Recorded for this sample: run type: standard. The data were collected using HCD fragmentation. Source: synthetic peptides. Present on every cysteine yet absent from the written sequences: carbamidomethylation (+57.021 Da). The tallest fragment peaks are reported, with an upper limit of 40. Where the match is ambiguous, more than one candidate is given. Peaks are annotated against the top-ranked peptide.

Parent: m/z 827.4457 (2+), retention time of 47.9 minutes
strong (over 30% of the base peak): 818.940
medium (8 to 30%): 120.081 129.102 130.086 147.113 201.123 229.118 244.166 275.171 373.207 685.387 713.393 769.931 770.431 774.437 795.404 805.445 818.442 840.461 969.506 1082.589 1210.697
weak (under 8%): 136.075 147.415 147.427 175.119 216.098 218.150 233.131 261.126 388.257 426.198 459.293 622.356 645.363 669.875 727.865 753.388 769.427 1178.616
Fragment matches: 147.113 y1 | 218.150 y2 | 275.171 y3 | 388.257 y4 | 459.293 y5 | 622.356 y6 | 769.427 y7 | 840.461 y8 | 969.506 y9 | 1082.589 y10 | 1210.697 y11 | 669.875 y12^2 | 713.393 y13^2 | 769.931 y14^2 | 229.118 b2 | 685.387 b6 | 129.102 y1-18 | 130.086 y1-17 | 426.198 b4-18 | 201.123 a2 | 818.442 prec-18^2 | 818.940 prec-17^2 | 216.098 internal-SQ | 120.081 Imm-F | 136.075 Imm-Y | 770.431 y14^2+i
Ranked matches: {"DLSQKLEAFYALGAK": "confident, 99%"}
Calculated mass: 1652.8774 Da
Precursor mass error: -0.3 ppm
Cleavages seen: 14 of 14
Residues the ladder does not order: none